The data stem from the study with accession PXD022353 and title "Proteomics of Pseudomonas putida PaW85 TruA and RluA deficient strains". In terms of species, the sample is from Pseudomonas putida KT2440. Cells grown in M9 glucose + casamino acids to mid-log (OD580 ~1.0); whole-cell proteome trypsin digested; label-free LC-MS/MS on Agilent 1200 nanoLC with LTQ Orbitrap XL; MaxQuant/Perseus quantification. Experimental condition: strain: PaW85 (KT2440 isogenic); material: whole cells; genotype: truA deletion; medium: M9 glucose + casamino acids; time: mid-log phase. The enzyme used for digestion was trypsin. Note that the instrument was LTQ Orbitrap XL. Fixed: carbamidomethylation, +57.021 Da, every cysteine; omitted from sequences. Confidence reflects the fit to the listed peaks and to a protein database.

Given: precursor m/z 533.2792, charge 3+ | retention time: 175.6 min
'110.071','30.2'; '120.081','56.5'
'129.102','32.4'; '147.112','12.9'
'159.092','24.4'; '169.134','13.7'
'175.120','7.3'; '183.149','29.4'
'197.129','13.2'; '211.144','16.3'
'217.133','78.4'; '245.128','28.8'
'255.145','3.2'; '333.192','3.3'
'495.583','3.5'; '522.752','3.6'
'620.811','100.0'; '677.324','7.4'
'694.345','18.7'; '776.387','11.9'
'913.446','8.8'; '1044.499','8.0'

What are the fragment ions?
147.112: y1+ +K
333.192: y2+ +W
677.324: y5+ +DTQ
776.387: y6+ +V
913.446: y7+ +H
1044.499: y8+ +M
522.752: y8++
620.811: y10++ +PV
694.345: y11++ +F
495.583: y12+++ +P
211.144: b2+ +LP
129.102: y1-H2O+
183.149: a2+
169.134: PV-CO internal
197.129: PV internal
217.133: PF-CO internal
245.128: PF internal
110.071: imm(H)
120.081: imm(F)
159.092: imm(W)

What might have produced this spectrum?
LPFPVMHVDTQWK
Confidence: near certain, 99%